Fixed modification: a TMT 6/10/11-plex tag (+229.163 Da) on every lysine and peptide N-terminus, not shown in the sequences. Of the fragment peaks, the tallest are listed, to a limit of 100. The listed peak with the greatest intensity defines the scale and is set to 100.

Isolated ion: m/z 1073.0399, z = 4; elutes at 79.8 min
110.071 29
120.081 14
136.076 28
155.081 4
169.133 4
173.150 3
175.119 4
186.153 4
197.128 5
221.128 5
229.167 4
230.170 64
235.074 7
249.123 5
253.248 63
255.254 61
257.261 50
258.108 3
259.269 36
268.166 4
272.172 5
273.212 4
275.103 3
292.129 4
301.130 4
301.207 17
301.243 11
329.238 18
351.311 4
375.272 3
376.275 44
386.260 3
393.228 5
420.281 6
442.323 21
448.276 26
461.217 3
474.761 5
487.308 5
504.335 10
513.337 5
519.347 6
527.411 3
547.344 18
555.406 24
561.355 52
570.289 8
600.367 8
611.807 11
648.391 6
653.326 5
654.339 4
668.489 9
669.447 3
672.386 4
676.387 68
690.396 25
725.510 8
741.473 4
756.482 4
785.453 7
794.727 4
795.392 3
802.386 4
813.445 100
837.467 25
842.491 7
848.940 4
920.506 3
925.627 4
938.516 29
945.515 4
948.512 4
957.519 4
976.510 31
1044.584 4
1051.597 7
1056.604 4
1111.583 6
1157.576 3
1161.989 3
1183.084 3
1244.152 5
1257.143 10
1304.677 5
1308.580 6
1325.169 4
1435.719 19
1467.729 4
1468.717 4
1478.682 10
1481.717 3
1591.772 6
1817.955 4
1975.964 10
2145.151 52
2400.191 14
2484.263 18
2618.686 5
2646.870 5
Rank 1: AFVEHYYTTFDTNRPGLASLYQEASM(ox)LTFEGQK (prob. 0.99)
PTMs: oxidation on M26 | Calculated mass: 4288.1193 Da | Share of listed intensity explained: 55% | Bond coverage: 17 of 32 | Organism: Pisum sativum | Stretches of unproven order: T8-D11, T12-S19, Y21-M26
Assigned peaks: b5 at 813.45; b4 at 676.39; intact tag at 230.17; y3 at 561.36; y1 at 376.28; b6 at 976.51; y6 at 938.52; imm(H) at 110.07; imm(Y) at 136.08; b2 at 448.28; y4 at 690.40; y5 at 837.47; b3 at 547.34; b1 at 301.21; b19 at 2400.19; imm(F) at 120.08; b8-H2O²⁺ at 611.81; y2 at 504.34; b20²⁺ at 1257.14; b7²⁺ at 570.29; int. SM(ox) at 235.07; a5 at 785.45; y7 at 1051.60; a4 at 648.39; a3 at 519.35; a2 at 420.28; int. TF-CO at 221.13; y2-NH3 at 487.31; int. TF at 249.12; a1 at 273.21; int. PGL at 268.17; y11-NH3 at 1468.72; b11²⁺ at 802.39; a6 at 948.51; y4-H2O at 672.39; int. YQ at 292.13; int. PG at 155.08; y11-H2O at 1467.73; int. HY at 301.13; y6-H2O at 920.51; int. QE at 258.11

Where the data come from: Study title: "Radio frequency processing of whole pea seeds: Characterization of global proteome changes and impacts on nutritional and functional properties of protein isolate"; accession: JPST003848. Species: Lathyrus oleraceus subsp. oleraceus. Experimental condition: material: seed protein isolate. Protein cleavage by trypsin. Measurements were performed with Q Exactive as the instrument.